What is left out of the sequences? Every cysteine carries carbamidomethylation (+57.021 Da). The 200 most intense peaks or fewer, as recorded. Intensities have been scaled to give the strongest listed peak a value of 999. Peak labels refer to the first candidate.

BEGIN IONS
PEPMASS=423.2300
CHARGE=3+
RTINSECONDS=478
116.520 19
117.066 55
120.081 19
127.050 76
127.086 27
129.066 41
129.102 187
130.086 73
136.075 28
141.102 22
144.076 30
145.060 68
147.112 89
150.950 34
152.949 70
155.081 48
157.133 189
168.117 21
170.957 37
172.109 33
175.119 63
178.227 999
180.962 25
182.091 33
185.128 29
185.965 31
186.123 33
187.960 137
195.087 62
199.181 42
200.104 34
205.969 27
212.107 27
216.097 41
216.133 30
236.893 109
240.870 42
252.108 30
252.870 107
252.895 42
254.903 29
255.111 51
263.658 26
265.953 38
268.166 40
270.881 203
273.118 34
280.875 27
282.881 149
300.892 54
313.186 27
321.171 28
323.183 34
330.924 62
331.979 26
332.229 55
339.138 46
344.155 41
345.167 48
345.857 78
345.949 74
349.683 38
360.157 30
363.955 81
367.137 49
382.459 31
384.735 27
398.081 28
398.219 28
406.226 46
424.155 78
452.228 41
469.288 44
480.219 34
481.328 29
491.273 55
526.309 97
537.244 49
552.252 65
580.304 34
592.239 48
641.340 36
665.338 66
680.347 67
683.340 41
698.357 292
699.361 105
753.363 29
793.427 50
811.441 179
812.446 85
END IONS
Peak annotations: y1 +K (147.11); y3 +GK (332.23); y4 +H (469.29); y5 +G (526.31); y5 2+ (263.66); y6 +D (641.34); y6 2+ (321.17); y7 +G (698.36); y7 2+ (349.68); y8 +L (811.44); y8 2+ (406.23); b2 +GS (145.06); b3 +Q (273.12); b4 +A (344.16); y1-H2O (129.10); y1-NH3 (130.09); y7-H2O (680.35); y8-H2O (793.43); b2-H2O (127.05); b3-H2O (255.11); a2 (117.07); int GHG (252.11); int QAI (313.19); int HGK (323.18); int GDGH (367.14); y7 M+1 (699.36); y8 M+1 (812.45)
Candidate peptides:
#1 GSQAILGDGHGKK (very strong, 99%)
Mods: none; Calculated mass: 1266.6680 Da; Error: +0.1 ppm; Share of listed intensity explained: 32%; Bond coverage: 10 of 12; Observed mass: 1266.668 Da; Residues the ladder does not order: G1-S2, G11-K12

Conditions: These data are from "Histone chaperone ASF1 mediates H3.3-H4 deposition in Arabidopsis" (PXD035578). Taxon: Arabidopsis thaliana. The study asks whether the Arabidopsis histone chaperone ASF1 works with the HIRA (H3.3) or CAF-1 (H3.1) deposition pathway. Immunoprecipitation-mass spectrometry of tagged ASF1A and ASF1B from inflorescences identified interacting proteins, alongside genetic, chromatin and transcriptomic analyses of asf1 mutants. Cleavage enzyme: trypsin. Acquired with HCD fragmentation.